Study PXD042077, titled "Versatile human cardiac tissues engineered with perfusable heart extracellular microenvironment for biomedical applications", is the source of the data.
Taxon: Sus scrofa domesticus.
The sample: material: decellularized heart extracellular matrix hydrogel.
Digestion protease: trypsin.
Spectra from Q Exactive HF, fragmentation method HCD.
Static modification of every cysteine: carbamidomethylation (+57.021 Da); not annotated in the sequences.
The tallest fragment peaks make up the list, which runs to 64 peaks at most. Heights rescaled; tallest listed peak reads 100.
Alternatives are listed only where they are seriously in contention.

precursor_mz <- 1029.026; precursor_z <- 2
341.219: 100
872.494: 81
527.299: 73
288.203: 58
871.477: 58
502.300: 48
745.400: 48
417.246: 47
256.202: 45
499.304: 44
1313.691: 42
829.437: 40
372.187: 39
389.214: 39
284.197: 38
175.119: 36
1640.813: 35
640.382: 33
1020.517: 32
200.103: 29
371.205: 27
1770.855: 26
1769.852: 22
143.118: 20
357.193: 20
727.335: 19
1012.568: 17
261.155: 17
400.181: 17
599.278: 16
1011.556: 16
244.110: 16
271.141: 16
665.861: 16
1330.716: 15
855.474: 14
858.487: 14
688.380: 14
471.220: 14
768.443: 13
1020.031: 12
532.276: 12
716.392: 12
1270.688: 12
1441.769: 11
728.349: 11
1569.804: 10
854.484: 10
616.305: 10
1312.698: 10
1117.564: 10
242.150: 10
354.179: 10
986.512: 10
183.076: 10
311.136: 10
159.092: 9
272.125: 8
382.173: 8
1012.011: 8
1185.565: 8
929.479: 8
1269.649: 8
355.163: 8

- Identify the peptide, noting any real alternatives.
  AQAEAQQPVFDALRDELR (confidence 99%)

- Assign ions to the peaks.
  y1 (175.119), y2 (288.203), y3 (417.246), y4 (532.276), y5 (688.380), y7 (872.494), y11 (1330.716), y11++ (665.861), y14++ (829.437), y16++ (929.479), b2 (200.103), b3 (271.141), b4 (400.181), b5 (471.220), b6 (599.278), b7 (727.335), b11 (1185.565), b15 (1640.813), b16 (1769.852), y7-H2O (854.484), y7-NH3 (855.474), y9-NH3 (1117.564), y11-H2O (1312.698), y11-NH3 (1313.691), y13-NH3 (1569.804), b2-NH3 (183.076), b4-H2O (382.173), a4 (372.187), precursor-H2O++ (1020.031), precursor-NH3++ (1020.517), int. AEA (272.125), int. QQP (354.179), b16 isotope (1770.855)

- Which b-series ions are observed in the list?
  b2, b3, b4, b5, b6, b7, b11, b15 and b16.